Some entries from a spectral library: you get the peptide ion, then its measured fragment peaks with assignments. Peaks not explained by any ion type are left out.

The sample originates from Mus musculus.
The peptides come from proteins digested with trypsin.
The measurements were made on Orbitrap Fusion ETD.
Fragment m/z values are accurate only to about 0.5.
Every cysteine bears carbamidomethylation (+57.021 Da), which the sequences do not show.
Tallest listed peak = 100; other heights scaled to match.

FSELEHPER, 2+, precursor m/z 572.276
401.15;51% [y_3]|455.40;22% [y_7++]|459.10;20% [b_4-H2O]|498.92;33% [y_8++]|538.22;46% [y_4]|539.14;17% [y_4 isotope]|563.42;100% [precursor-H2O++]|667.28;40% [y_5]
668.29;13% [y_5 isotope]|743.30;37% [b_6]|744.30;15% [b_6 isotope]|780.31;22% [y_6]|909.38;15% [y_7]
P(correct): 0.99